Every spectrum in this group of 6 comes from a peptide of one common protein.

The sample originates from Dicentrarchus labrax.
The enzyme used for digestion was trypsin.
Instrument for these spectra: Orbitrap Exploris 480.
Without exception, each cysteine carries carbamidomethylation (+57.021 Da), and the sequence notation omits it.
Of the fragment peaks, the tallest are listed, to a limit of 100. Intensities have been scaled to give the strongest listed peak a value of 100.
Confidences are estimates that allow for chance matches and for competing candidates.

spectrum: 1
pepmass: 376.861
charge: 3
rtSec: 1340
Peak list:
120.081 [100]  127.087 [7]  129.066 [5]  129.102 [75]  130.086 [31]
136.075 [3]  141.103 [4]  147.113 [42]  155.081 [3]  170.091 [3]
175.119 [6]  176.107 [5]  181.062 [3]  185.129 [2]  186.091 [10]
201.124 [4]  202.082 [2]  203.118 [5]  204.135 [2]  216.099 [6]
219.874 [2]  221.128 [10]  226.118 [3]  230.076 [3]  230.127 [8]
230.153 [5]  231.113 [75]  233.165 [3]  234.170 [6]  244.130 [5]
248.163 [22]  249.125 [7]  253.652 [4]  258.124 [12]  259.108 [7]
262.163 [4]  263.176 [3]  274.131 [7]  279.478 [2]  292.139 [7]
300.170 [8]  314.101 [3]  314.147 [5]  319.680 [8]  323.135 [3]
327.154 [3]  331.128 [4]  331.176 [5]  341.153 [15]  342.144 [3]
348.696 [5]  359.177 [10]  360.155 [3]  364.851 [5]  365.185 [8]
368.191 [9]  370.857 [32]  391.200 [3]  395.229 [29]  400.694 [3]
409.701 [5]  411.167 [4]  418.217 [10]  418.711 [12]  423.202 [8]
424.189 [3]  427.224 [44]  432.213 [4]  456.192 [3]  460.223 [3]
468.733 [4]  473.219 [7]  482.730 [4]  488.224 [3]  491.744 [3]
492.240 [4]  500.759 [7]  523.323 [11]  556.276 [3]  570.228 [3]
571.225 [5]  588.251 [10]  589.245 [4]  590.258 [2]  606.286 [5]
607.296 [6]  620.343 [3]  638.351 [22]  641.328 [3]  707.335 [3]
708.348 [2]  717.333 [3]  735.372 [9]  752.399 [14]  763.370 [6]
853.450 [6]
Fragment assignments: {"imm. F": 120.081, "y1-H2O": 129.102, "y1-NH3": 130.086, "y1": 147.113, "int(ND-CO)": 202.082, "int(TN)": 216.099, "int(FT-CO)": 221.128, "int(ND)": 230.076, "y2-H2O": 230.153, "int(FT-H2O)": 231.113, "int(DK)": 244.130, "y2": 248.163, "int(FT)": 249.125, "y4-NH3²⁺": 253.652, "b2-H2O": 258.124, "b2-NH3": 259.108, "y4²⁺": 262.163, "y5²⁺": 319.680, "int(TND)": 331.128, "b3-H2O": 359.177, "b3-NH3": 360.155, "y6-NH3²⁺": 368.191, "precursor-H2O³⁺": 370.857, "int(DKF)": 391.200, "y3": 395.229, "y7-H2O²⁺": 418.217, "y7-NH3²⁺": 418.711, "y7²⁺": 427.224, "b7-H2O²⁺": 432.213, "b4-H2O": 473.219, "b8-H2O²⁺": 482.730, "y8-NH3²⁺": 492.240, "y8²⁺": 500.759, "y4": 523.323, "y5-H2O": 620.343, "y5": 638.351, "y6-NH3": 735.372, "y6": 752.399, "y7": 853.450}
Likeliest peptide: QFTNDKFTK
Match probability: 99%

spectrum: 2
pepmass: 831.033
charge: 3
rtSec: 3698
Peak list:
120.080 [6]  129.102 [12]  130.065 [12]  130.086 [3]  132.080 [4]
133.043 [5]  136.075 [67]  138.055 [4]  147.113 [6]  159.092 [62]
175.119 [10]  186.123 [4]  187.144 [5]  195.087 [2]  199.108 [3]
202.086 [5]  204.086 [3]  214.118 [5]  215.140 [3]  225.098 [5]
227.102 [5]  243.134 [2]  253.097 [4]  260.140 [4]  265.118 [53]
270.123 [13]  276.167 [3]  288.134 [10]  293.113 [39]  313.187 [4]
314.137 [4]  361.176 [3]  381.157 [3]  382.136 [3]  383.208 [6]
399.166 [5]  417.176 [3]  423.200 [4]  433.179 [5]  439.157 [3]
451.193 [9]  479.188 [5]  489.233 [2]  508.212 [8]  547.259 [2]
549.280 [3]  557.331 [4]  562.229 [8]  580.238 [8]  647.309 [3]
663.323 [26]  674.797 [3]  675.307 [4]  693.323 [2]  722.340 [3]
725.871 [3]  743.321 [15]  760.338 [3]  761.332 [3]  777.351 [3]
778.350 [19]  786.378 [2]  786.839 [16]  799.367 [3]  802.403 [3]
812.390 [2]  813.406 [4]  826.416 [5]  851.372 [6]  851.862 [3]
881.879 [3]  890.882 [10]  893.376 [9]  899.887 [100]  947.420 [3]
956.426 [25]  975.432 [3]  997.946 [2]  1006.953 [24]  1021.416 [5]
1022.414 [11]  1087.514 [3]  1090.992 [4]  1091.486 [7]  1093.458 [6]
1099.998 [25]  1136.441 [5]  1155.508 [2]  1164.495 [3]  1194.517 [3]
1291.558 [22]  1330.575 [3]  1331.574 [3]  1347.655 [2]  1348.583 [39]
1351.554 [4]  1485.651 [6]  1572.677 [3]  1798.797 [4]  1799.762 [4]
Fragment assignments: {"imm. C(cam)": 133.043, "imm. Y": 136.075, "imm. W": 159.092, "y1": 175.119, "y3-H2O²⁺": 186.123, "int(TL-CO)": 187.144, "int(HG)": 195.087, "int(PT)": 199.108, "int(TL)": 215.140, "int(SH)": 225.098, "int(PE)": 227.102, "int(WT-CO)": 260.140, "a2": 265.118, "int(WT-H2O)": 270.123, "y2": 276.167, "int(WT)": 288.134, "b2": 293.113, "int(PES)": 314.137, "int(EWT-H2O)": 399.166, "int(EWT)": 417.176, "a3": 451.193, "b3": 479.188, "int(PESHG)": 508.212, "y4": 549.280, "b4-H2O": 562.229, "b4": 580.238, "y5": 663.323, "y12²⁺": 674.797, "b5-H2O": 675.307, "b5": 693.323, "y13²⁺": 743.321, "y6-H2O": 760.338, "y6-NH3": 761.332, "y6": 778.350, "y14²⁺": 786.839, "y15²⁺": 851.372, "y16-H2O²⁺": 890.882, "y7": 893.376, "y16²⁺": 899.887, "y17-H2O²⁺": 947.420, "y17²⁺": 956.426, "y18-H2O²⁺": 997.946, "y18²⁺": 1006.953, "y8": 1022.414, "y19-H2O²⁺": 1090.992, "y19-NH3²⁺": 1091.486, "y9": 1093.458, "y19²⁺": 1099.998, "y20-H2O²⁺": 1155.508, "y10": 1194.517, "y11": 1291.558, "y12-H2O": 1330.575, "y12-H2O isotope": 1331.574, "y12": 1348.583, "y13": 1485.651, "y14": 1572.677}
Likeliest peptide: YEWTLPESHGPTAEDDNCLTR
Match probability: 99%

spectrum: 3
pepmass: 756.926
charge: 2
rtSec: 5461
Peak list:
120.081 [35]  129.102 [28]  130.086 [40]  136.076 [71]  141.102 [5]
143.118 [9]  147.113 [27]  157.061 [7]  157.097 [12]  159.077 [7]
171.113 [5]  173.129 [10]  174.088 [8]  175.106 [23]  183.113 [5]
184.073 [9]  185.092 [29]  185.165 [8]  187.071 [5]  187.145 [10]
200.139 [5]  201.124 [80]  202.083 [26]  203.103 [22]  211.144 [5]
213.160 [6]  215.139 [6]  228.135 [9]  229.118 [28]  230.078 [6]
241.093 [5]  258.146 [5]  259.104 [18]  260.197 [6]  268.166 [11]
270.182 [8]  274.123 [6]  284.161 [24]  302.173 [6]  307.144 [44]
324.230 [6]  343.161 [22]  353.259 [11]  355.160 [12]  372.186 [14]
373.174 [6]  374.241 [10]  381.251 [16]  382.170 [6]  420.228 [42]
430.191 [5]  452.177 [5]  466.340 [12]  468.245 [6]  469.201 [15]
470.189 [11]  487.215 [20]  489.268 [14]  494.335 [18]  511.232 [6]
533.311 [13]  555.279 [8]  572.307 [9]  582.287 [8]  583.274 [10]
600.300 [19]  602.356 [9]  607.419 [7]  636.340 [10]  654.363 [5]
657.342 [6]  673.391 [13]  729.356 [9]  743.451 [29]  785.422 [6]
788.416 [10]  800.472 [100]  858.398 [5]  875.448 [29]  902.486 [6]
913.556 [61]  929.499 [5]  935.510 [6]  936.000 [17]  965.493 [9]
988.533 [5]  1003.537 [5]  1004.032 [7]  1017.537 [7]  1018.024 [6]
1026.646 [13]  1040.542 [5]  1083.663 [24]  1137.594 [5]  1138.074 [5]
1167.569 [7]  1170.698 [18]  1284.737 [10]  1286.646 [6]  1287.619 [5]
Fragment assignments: {"y1-H2O": 129.102, "y1-NH3": 130.086, "int(GL-CO)": 143.118, "y1": 147.113, "int(GL)": 171.113, "int(NS-CO)": 174.088, "int(NS-H2O)": 184.073, "int(IN-CO)": 200.139, "a2": 201.124, "int(NS)": 202.083, "int(PL)": 211.144, "int(IN)": 228.135, "b2": 229.118, "int(NSG-H2O)": 241.093, "int(SGL)": 258.146, "int(NSG)": 259.104, "int(IGP)": 268.166, "int(IC)": 274.123, "y2": 307.144, "int(PLI)": 324.230, "b3": 343.161, "int(INSG)": 372.186, "int(LIGP)": 381.251, "y3": 420.228, "b4": 430.191, "b5-H2O": 469.201, "b5-NH3": 470.189, "b5": 487.215, "y4": 533.311, "a6": 572.307, "b6-H2O": 582.287, "b6-NH3": 583.274, "b6": 600.300, "y6": 743.451, "y7": 800.472, "y8": 913.556, "y9": 1026.646, "y10": 1083.663, "y11": 1170.698, "y12": 1284.737}
Likeliest peptide: DINSGLIGPLIICK
Match probability: 99%

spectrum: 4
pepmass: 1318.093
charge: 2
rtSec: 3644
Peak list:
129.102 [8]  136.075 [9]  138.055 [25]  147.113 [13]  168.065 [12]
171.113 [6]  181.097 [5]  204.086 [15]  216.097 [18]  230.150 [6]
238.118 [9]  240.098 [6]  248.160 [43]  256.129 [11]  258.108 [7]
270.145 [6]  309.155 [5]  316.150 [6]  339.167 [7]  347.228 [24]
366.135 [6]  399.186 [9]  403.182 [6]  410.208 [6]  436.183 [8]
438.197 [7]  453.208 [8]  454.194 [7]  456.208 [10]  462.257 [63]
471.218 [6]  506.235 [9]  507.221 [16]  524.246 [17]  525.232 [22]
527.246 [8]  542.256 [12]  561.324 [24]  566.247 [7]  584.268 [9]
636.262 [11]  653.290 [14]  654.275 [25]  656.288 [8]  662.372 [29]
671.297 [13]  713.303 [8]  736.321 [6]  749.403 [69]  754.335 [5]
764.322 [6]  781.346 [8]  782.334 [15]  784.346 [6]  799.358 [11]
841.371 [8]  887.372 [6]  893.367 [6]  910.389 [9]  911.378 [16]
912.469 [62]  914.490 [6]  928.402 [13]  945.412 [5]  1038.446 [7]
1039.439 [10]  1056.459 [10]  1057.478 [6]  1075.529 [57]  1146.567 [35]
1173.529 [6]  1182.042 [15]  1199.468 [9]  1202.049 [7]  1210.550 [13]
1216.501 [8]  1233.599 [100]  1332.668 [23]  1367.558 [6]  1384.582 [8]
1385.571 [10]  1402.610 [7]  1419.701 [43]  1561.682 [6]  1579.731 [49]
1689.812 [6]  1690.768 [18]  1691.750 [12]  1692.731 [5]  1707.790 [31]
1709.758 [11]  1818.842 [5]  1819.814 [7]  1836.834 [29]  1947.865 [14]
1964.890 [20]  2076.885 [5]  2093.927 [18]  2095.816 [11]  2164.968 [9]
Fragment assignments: {"y1-H2O": 129.102, "imm. Y": 136.075, "y1": 147.113, "b2": 216.097, "y2-H2O": 230.150, "int(TGP-H2O)": 238.118, "int(EQ-H2O)": 240.098, "y2": 248.160, "int(TGP)": 256.129, "int(EQ)": 258.108, "int(PTA)": 270.145, "int(TVD)": 316.150, "y3": 347.228, "int(PTAE)": 399.186, "int(STVD)": 403.182, "b5-H2O": 453.208, "b5-NH3": 454.194, "y4": 462.257, "b5": 471.218, "b6-H2O": 524.246, "b6-NH3": 525.232, "int(PTAEQ)": 527.246, "b6": 542.256, "y5": 561.324, "b7-H2O": 653.290, "b7-NH3": 654.275, "int(PTAEQE)": 656.288, "y6": 662.372, "b7": 671.297, "y7": 749.403, "b8-H2O": 781.346, "b8-NH3": 782.334, "b8": 799.358, "b9-H2O": 910.389, "b9-NH3": 911.378, "y8": 912.469, "b9": 928.402, "b10-H2O": 1038.446, "b10-NH3": 1039.439, "b10": 1056.459, "y9": 1075.529, "y10": 1146.567, "y21-NH3²⁺": 1173.529, "y21²⁺": 1182.042, "b11-NH3": 1199.468, "y22²⁺": 1210.550, "y11": 1233.599, "y12": 1332.668, "b13-H2O": 1384.582, "b13-NH3": 1385.571, "y13": 1419.701, "y14": 1579.731, "y15-NH3": 1690.768, "y15": 1707.790, "y16-NH3": 1819.814, "y16": 1836.834, "y17-NH3": 1947.865, "y17": 1964.890, "y18": 2093.927, "y19": 2164.968}
Likeliest peptide: NTGPTAEQEQCSVSAYYSTVDVTK
Match probability: 99%

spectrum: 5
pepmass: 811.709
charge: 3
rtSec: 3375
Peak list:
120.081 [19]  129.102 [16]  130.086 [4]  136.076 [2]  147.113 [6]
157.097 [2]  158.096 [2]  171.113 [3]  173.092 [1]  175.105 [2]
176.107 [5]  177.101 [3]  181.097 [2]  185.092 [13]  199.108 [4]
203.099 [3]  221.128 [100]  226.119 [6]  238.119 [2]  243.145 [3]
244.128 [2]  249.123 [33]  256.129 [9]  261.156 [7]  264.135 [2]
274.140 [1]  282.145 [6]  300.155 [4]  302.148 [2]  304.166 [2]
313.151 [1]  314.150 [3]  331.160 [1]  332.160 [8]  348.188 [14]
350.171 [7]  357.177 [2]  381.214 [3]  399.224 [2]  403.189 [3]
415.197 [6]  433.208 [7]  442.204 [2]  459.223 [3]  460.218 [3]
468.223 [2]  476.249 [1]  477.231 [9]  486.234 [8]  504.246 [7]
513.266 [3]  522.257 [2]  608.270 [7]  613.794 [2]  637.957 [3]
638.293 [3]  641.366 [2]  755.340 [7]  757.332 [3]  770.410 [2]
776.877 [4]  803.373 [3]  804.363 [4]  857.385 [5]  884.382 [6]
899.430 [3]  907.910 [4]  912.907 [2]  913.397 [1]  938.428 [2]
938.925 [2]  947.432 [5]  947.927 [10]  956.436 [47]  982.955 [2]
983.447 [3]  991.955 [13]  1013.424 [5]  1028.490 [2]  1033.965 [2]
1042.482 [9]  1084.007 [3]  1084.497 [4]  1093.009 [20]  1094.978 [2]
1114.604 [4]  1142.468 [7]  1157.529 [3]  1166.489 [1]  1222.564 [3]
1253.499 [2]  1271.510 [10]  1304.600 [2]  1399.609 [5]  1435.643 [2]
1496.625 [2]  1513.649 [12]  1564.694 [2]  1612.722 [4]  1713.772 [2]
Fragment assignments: {"imm. F": 120.081, "y1-H2O": 129.102, "y1-NH3": 130.086, "y1": 147.113, "int(PT-CO)": 171.113, "int(TA)": 173.092, "int(PT-H2O)": 181.097, "int(PT)": 199.108, "a2": 221.128, "y2-H2O": 243.145, "y2-NH3": 244.128, "b2": 249.123, "int(TTA-H2O)": 256.129, "y2": 261.156, "int(TTA)": 274.140, "int(PTT-H2O)": 282.145, "int(PTT)": 300.155, "y3-NH3": 331.160, "b3-H2O": 332.160, "y3": 348.188, "b3": 350.171, "int(PTTV)": 399.224, "b4-H2O": 433.208, "y4-H2O": 459.223, "y4": 477.231, "b5-H2O": 504.246, "int(PTTVN)": 513.266, "b5": 522.257, "y5": 608.270, "int(PTTVNK)": 641.366, "y6": 755.340, "y12²⁺": 757.332, "y14²⁺": 857.385, "y7": 884.382, "y15²⁺": 907.910, "y16-H2O²⁺": 947.432, "y16-NH3²⁺": 947.927, "y16²⁺": 956.436, "y17-H2O²⁺": 982.955, "y17-NH3²⁺": 983.447, "y17²⁺": 991.955, "y8": 1013.424, "y18-NH3²⁺": 1033.965, "y18²⁺": 1042.482, "y19-H2O²⁺": 1084.007, "y19-NH3²⁺": 1084.497, "y19²⁺": 1093.009, "y9": 1142.468, "y20-H2O²⁺": 1157.529, "y10-H2O": 1253.499, "y10": 1271.510, "y11": 1399.609, "y12-NH3": 1496.625, "y12": 1513.649, "y13": 1612.722, "y14": 1713.772}
Likeliest peptide: TFTTAPTTVNKEEEEFMESNK
Match probability: 99%

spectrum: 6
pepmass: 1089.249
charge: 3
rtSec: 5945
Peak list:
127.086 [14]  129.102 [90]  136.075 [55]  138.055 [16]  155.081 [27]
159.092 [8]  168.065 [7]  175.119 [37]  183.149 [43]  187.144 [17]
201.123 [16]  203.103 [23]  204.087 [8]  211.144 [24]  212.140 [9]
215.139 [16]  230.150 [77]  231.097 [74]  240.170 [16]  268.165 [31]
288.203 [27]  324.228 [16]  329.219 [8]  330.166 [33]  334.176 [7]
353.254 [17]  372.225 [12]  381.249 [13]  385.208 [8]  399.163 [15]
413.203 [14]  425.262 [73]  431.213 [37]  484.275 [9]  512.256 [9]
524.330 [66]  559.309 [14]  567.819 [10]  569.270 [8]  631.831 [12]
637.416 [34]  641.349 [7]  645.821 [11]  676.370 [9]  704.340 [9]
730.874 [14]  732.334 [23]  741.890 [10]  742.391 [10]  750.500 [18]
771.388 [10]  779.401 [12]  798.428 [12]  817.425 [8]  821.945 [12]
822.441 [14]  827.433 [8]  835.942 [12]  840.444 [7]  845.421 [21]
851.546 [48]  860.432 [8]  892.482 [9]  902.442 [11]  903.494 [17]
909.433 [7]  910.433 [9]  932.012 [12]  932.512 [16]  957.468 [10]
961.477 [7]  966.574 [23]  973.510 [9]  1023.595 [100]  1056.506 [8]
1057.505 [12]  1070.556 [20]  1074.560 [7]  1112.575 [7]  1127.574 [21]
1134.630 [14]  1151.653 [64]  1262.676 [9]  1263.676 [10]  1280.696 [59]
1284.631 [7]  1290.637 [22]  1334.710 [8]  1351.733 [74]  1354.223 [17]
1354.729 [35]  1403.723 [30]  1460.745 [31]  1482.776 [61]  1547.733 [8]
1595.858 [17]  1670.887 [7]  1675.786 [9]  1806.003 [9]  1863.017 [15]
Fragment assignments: {"int(GP-CO)": 127.086, "imm. Y": 136.075, "int(GP)": 155.081, "imm. W": 159.092, "y1": 175.119, "int(PL-CO)": 183.149, "int(TL-CO)": 187.144, "int(VT)": 201.123, "a2": 203.103, "int(PL)": 211.144, "int(TK-H2O)": 212.140, "int(TL)": 215.139, "int(TK)": 230.150, "b2": 231.097, "int(LGP)": 268.165, "y2": 288.203, "int(PLL)": 324.228, "int(VTK)": 329.219, "b3": 330.166, "int(LGY)": 334.176, "int(LGPL)": 381.249, "int(PDW)": 399.163, "b4-H2O": 413.203, "y3": 425.262, "b4": 431.213, "y4": 524.330, "b5": 559.309, "y10-NH3²⁺": 567.819, "int(PDWLG)": 569.270, "y5": 637.416, "b11²⁺": 645.821, "y12²⁺": 676.370, "b13²⁺": 730.874, "int(PDWLGY)": 732.334, "y13²⁺": 741.890, "y13²⁺ isotope": 742.391, "y6": 750.500, "b7": 771.388, "b14²⁺": 779.401, "y14²⁺": 798.428, "b15-NH3²⁺": 827.433, "b15²⁺": 835.942, "y7": 851.546, "b16²⁺": 892.482, "y16²⁺": 903.494, "y17²⁺": 932.012, "y17²⁺ isotope": 932.512, "b8": 957.468, "y8": 966.574, "y9": 1023.595, "b9": 1070.556, "b10": 1127.574, "y10-NH3": 1134.630, "y10": 1151.653, "y11-H2O": 1262.676, "y11-NH3": 1263.676, "y11": 1280.696, "b11": 1290.637, "y12-NH3": 1334.710, "y12": 1351.733, "y24²⁺": 1354.223, "y24²⁺ isotope": 1354.729, "b12": 1403.723, "b13": 1460.745, "y13": 1482.776, "y14": 1595.858, "b15": 1670.887, "y16": 1806.003, "y17": 1863.017}
Likeliest peptide: TEVTKPDWLGYLGPLLMAEQGDTLIVHLR
Match probability: 99%

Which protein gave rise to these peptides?
Hephaestin (cp, A0A8C4EIT7).

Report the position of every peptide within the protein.
TEVTKPDWLGYLGPLLMAEQGDTLIVHLR (86-114), YEWTLPESHGPTAEDDNCLTR (161-181), DINSGLIGPLIICK (192-205), TFTTAPTTVNKEEEEFMESNK (585-605), QFTNDKFTK (771-779), NTGPTAEQEQCSVSAYYSTVDVTK (849-872).

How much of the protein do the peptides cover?
The sequence coverage is 118 of 1115 residues, equal to 11%.